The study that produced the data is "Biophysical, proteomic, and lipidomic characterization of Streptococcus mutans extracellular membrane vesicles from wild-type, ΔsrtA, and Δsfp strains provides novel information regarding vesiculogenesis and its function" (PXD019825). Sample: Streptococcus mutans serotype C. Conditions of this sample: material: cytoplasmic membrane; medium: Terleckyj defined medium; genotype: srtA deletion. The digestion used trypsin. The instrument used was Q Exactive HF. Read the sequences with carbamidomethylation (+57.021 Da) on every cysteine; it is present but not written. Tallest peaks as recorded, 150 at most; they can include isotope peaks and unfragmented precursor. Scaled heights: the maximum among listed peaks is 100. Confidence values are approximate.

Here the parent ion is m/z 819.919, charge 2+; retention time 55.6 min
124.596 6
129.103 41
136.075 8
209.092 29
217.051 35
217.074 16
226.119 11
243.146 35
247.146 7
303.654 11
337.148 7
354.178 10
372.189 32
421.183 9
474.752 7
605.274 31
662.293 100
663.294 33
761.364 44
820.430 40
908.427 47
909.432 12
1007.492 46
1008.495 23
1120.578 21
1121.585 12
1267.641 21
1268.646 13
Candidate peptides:
* NKEFIVFVGPSGCGK (confidence 0.99)
PTMs: only the fixed ones
Chemical formula: C74H115N19O21S
Explained intensity: 77%
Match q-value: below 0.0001
Organism: Streptococcus mutans
Measured neutral mass: 1637.823 Da
Residues the ladder does not order: N1-K2, P10-S11, G12-K15
Assigned peaks:
129.103 → y1-H2O
226.119 → b2-NH3
243.146 → b2
247.146 → internal VF
354.178 → b3-H2O
372.189 → b3
421.183 → y4
605.274 → y6
662.293 → y7
663.294 → y7 iso1
761.364 → y8
908.427 → y9
909.432 → y9 iso1
1007.492 → y10
1008.495 → y10 iso1
1120.578 → y11
1121.585 → y11 iso1
1267.641 → y12
1268.646 → y12 iso1